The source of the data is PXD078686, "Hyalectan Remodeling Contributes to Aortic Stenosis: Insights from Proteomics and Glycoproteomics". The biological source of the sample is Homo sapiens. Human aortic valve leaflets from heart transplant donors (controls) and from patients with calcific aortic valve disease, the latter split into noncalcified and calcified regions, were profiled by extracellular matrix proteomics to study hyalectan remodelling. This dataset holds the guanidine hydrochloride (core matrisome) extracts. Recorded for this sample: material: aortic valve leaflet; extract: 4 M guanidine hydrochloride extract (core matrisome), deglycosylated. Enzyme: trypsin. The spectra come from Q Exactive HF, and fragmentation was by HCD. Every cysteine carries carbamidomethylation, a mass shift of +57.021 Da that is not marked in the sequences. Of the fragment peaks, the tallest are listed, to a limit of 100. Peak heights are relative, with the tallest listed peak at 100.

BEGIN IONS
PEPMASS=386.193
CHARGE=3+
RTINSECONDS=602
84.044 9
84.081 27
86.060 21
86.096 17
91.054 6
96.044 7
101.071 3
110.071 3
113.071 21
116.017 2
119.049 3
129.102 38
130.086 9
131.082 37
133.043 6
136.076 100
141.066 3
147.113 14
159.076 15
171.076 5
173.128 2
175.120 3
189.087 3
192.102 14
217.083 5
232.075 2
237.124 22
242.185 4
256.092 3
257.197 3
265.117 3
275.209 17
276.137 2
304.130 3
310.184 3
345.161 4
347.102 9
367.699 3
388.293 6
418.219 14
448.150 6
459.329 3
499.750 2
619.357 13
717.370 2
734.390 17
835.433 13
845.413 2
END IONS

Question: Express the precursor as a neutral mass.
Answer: 1155.557 Da, obtained as 3 × (m/z − 1.00728).

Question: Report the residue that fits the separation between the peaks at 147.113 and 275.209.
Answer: The gap is 128.096, which matches lysine (K), residue mass 128.095.

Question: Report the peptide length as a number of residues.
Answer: Residues: 10.

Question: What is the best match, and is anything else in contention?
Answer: GTYTDCAIKK 0.99

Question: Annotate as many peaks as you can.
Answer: 84.08 (imm(K-NH3)), 86.10 (imm(L/I)), 129.10 (y1-H2O), 130.09 (y1-NH3), 131.08 (a2), 133.04 (imm(C(cam))), 136.08 (imm(Y)), 141.07 (b2-H2O), 147.11 (y1), 159.08 (b2), 189.09 (int TD-CO), 217.08 (int TD), 232.08 (int CA), 237.12 (int TY-CO), 242.19 (int IK), 257.20 (y2-H2O), 265.12 (int TY), 275.21 (y2), 304.13 (b3-H2O), 310.18 (y5 2+), 345.16 (int CAI), 347.10 (int DCA), 367.70 (y6 2+), 388.29 (y3), 418.22 (y7 2+), 448.15 (int TDCA), 459.33 (y4), 499.75 (y8 2+), 619.36 (y5), 717.37 (y6-NH3), 734.39 (y6), 835.43 (y7)

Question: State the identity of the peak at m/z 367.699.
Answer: The peak at m/z 367.699 belongs to y6 2+, i.e. the last 6 residues (DCAIKK), charge 2+.